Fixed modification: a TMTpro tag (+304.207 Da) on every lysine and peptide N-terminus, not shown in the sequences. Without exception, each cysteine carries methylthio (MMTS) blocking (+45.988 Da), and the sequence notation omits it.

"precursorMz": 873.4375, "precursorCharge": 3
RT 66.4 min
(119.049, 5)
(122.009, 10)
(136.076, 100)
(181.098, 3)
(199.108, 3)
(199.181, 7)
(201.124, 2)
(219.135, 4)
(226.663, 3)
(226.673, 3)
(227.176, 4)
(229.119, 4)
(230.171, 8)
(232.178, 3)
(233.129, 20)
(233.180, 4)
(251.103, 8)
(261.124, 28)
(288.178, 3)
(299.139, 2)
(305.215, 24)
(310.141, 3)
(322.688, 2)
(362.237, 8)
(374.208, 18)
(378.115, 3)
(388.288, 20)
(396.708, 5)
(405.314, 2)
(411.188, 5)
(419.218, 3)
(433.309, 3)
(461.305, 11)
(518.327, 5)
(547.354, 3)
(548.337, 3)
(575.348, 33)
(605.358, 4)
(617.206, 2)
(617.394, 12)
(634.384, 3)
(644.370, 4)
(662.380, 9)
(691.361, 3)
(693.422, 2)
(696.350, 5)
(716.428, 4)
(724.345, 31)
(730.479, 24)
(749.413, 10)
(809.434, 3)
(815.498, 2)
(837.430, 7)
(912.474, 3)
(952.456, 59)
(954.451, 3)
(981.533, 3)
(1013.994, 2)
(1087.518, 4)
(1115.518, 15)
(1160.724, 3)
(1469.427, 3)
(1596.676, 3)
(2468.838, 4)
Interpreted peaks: immonium Y (136.076) | int. LI-28 (199.181) | y2-18 (201.124) | y2 (219.135) | int. LI (227.176) | int. ID (229.119) | int. PY-28 (233.129) | int. YS (251.103) | int. PY (261.124) | tag ion (305.215) | b1 (362.237) | int. PYL (374.208) | int. CID (378.115) | a2 (433.309) | b2 (461.305) | a3 (547.354) | int. DK (548.337) | b3 (575.348) | int. GDK (605.358) | int. GGDK (662.380) | int. KPY (693.422) | a4 (696.350) | b4 (724.345) | a5 (809.434) | b5 (837.430) | b6 (952.456) | b13^2 (1013.994) | a7 (1087.518) | b7 (1115.518)
Proposed sequence: GVNCIDYYSGGDKPYLIS 0.99
Modified residues: only the fixed ones; Elemental formula: C105[13C]14H182N22[15N]4O35S2; Share of listed intensity explained: 71%; Bonds covered: 9 of 17; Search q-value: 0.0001; Protein: Coatomer subunit beta' (COPB2, P35606); Residues: 187-204; Peptide ends: one end was not made by the enzyme; Order not shown by the fragments: Y8-K13, P14-L16, I17-S18

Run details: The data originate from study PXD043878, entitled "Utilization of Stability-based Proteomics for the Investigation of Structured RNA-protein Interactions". The sample analysed here came from Homo sapiens. Conditions of this sample: strain: LNCaP; material: nuclear lysate. Protein cleavage by trypsin. Acquisition: HCD on Orbitrap Exploris 480.